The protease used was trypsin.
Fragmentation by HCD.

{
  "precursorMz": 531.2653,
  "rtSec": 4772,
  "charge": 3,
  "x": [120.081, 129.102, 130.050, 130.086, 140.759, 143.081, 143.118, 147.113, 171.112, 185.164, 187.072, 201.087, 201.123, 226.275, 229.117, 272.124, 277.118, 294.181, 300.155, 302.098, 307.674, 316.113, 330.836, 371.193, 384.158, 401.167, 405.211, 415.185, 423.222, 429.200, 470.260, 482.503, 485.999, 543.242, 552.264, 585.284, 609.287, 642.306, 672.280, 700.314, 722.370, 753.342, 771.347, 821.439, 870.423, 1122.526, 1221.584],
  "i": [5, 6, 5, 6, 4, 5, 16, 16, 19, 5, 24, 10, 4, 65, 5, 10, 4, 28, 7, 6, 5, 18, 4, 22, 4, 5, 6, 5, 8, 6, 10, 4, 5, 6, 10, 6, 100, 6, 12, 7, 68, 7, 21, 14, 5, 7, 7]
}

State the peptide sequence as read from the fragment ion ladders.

The precursor m/z of 531.2653 at charge 3+ translates to a neutral mass of 1590.774 Da.

The y-ion series, read from the C-terminus, with a start of 19.018 (water plus a proton):
y1 147.113: +128.095 = K
y2 294.181: +147.068 = F
y3 423.222: +129.041 = E
y4 552.264: +129.042 = E
y5 609.287: +57.023 = G
y6 722.370: +113.083 = L/I
y7 821.439: +99.069 = V
y ion 1122.526: +301.087 = a gap that could be D + W
y ion 1221.584: +99.058 = V
Between the last y ion and the whole peptide (MH+): 370.20 = a gap that this step does not resolve

b ladder from the N-terminus, baseline proton = 1.007:
b2 171.112: +170.105 = a gap that could be A + V, or G + L/I
b4 371.193: +200.081 = a gap that could be A + E
b5 470.260: +99.067 = V
b6 585.284: +115.024 = D
b7 642.306: +57.022 = G
b8 771.347: +129.041 = E
b9 870.423: +99.076 = V

Together the steps give {170.105}{200.081}VDGEVLGEEFK, with each open stretch written as its mass. Read L as L or I.

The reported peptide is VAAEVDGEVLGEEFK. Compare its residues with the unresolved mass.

VA accounts for the 170.105 gap (calc. 170.106).
AE accounts for the 200.081 gap (calc. 200.080).
The peptide's calculated mass is 1590.778 Da.

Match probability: 0.99
What each peak is: 120.081 (immonium F), 129.102 (y1-H2O), 130.086 (y1-NH3), 143.081 (internal-AA), 143.118 (a2), 147.113 (y1), 171.112 (b2), 187.072 (internal-GE), 201.087 (internal-AE), 201.123 (internal-EV-CO), 229.117 (internal-EV), 272.124 (internal-AAE), 277.118 (internal-EF), 294.181 (y2), 300.155 (internal-AEV), 302.098 (internal-DGE), 316.113 (internal-GEE), 371.193 (b4), 401.167 (internal-EVDG), 405.211 (y3-H2O), 423.222 (y3), 429.200 (internal-LGEE), 470.260 (b5), 552.264 (y4), 585.284 (b6), 609.287 (y5), 642.306 (b7), 722.370 (y6), 753.342 (b8-H2O), 771.347 (b8), 821.439 (y7), 870.423 (b9), 1122.526 (y10), 1221.584 (y11)